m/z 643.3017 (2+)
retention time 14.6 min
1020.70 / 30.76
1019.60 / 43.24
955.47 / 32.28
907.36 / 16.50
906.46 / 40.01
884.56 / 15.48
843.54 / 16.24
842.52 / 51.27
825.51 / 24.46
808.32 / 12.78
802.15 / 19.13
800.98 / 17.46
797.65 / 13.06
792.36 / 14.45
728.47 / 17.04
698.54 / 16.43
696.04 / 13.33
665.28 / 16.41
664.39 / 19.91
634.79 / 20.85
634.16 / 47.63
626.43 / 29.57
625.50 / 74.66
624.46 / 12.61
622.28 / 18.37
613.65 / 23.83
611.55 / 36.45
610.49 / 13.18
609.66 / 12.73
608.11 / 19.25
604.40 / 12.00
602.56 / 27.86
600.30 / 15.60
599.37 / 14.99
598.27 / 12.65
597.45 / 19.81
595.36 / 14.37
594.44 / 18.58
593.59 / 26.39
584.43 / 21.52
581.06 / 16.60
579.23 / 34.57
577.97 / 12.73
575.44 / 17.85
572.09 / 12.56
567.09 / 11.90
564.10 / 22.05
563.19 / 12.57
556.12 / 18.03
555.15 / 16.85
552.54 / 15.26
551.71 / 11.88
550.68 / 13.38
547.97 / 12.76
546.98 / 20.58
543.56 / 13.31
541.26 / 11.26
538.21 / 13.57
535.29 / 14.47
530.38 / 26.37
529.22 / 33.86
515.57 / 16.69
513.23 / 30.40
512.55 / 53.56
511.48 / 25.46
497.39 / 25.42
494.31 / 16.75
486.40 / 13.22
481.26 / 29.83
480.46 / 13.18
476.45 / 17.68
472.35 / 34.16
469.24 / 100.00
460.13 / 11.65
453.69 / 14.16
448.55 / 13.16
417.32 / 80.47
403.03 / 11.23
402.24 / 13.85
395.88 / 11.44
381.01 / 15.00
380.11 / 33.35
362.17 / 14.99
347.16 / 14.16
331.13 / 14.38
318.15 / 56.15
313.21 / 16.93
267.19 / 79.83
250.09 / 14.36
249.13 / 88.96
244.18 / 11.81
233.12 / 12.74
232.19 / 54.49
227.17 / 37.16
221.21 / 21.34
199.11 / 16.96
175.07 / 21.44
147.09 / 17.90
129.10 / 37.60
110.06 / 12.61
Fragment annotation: 175.07 (y1) | 232.19 (y2) | 347.16 (y3) | 664.39 (y6) | 792.36 (y7) | 906.46 (y8) | 1019.60 (y9) | 267.19 (b2) | 380.11 (b3) | 494.31 (b4) | 622.28 (b5) | 249.13 (b2-H2O) | 362.17 (b3-H2O) | 634.16 (prec-H2O++) | 110.06 (imm H) | 907.36 (y8 isotope) | 1020.70 (y9 isotope)
Suggested sequence: EHLNQGM(ox)LDGR
Certainty: very high, 99%
Lower-ranked matches: none
Modifications: oxidation on M7; Elemental formula: C51H84N18O19S; Calculated mass: 1284.5881 Da; Error: +0.6 ppm; Share of listed intensity explained: 24%; Cleavages seen: 7 of 10; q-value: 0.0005; Residues whose order the peaks leave open: E1-H2, G6-L8

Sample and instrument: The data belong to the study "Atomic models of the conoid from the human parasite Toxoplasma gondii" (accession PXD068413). The biological material was derived from Toxoplasma gondii. The proteins were cleaved with trypsin. Mass spectrometer: Orbitrap Eclipse. Expect fragment mass errors of up to 0.5 m/z.